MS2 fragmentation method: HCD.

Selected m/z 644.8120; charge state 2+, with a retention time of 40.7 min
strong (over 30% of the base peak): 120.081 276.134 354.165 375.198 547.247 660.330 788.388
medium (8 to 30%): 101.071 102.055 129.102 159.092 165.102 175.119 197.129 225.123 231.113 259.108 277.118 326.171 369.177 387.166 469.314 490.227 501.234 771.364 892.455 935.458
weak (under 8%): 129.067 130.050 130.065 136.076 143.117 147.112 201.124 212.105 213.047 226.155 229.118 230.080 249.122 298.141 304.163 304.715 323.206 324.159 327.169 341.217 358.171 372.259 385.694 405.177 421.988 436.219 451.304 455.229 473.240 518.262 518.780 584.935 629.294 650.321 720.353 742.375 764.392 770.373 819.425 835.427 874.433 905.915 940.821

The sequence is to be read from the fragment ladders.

Precursor: m/z 644.8120; charge: 2+; neutral mass: 1287.609 Da.

The y ladder begins at 19.018 (water plus a proton) and is read from the C-terminus:
y1 175.119: +156.101 = R
y2 304.163: +129.044 = E
y3 375.198: +71.035 = A
y4 490.227: +115.029 = D
y5 547.247: +57.020 = G
y6 660.330: +113.083 = L/I
y7 788.388: +128.058 = Q
y8 935.458: +147.070 = F
MH+ - last y ion: 353.16 = a gap of unknown composition

The b-ion series, read from the N-terminus, with a start of 1.007 (one proton):
b(n) 225.123: +224.116 = a gap of unknown composition
b(n) 354.165: +129.042 = E
b(n) 501.234: +147.069 = F
b(n) 629.294: +128.060 = Q
b(n) 742.375: +113.081 = L/I

Reading, N- to C-terminus: [gap 224.116]EFQLGDAER (unresolved stretches are given as masses). L = Leu or Ile.

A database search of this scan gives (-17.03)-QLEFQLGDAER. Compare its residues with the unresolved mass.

224.116 = (-17.03)-QL (calculated 224.116)
The peptide's calculated mass is 1287.610 Da.

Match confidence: 99%
Assignments:
  101.071 Q immonium
  102.055 E immonium
  120.081 F immonium
  175.119 y1
  197.129 a2
  225.123 b2
  249.122 internal-EF-CO
  259.108 internal-EF-H2O
  276.134 internal-FQ
  277.118 internal-EF
  304.163 y2
  326.171 a3
  354.165 b3
  358.171 y3-NH3
  375.198 y3
  385.694 y7-H2O 2+
  387.166 internal-EFQ-H2O
  405.177 internal-EFQ
  473.240 a4
  490.227 y4
  501.234 b4
  518.262 internal-LEFQ
  547.247 y5
  629.294 b5
  660.330 y6
  742.375 b6
  770.373 y7-H2O
  771.364 y7-NH3
  788.388 y7
  935.458 y8